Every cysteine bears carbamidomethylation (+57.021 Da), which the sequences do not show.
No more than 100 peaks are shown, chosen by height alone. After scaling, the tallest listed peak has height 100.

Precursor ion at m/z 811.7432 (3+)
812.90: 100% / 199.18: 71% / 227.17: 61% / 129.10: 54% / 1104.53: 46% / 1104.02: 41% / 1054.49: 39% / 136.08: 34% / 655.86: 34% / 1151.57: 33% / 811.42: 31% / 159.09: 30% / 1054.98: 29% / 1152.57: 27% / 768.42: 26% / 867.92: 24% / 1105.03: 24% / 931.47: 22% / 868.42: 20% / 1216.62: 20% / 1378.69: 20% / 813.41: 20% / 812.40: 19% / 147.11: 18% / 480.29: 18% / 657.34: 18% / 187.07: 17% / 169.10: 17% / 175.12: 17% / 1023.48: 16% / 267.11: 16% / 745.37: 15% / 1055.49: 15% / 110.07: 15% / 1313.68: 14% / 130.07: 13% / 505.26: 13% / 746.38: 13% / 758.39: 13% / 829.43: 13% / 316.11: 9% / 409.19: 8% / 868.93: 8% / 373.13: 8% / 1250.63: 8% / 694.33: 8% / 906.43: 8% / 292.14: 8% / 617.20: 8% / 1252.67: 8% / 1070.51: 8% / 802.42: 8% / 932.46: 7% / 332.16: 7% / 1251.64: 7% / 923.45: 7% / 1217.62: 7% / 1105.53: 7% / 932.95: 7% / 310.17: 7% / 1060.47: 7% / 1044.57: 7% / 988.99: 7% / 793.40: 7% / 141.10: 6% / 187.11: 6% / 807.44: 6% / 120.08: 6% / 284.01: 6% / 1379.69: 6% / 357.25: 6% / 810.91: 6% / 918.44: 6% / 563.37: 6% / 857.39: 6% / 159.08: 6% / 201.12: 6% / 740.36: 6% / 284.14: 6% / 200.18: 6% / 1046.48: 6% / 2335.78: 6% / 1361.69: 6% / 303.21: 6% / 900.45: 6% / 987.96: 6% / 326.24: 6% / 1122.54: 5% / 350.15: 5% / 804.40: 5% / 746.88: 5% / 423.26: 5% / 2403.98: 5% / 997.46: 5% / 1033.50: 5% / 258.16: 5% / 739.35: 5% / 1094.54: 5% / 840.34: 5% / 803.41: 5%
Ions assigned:
| m/z | ion |
|---|---|
| 120.08 | immonium F |
| 129.10 | y1-H2O |
| 147.11 | y1 |
| 199.18 | a2 |
| 200.18 | a2 isotope |
| 227.17 | b2 |
| 303.21 | y2 |
| 326.24 | b3 |
| 373.13 | internal ENE |
| 423.26 | b4-H2O |
| 563.37 | y4 |
| 807.44 | y6 |
| 923.45 | y15-H2O++ |
| 932.46 | y15++ |
| 932.95 | y15++ isotope |
| 987.96 | y16-H2O++ |
| 1033.50 | y8-NH3 |
| 1054.49 | y17++ |
| 1104.02 | y18++ |
| 1151.57 | y9 |
| 1152.57 | y9 isotope |
| 1250.63 | y10 |
| 1251.64 | y10 isotope |
| 1378.69 | y11 |
| 1379.69 | y11 isotope |
Rank 1: LLVDENEEIQVTNEEDFIRK - 99%
Modified residues: none
Molecular formula: C105H169N27O39
Theoretical neutral mass: 2432.2071 Da
Matched intensity: 32%

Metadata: Species: Homo sapiens. Precursors were fragmented using HCD.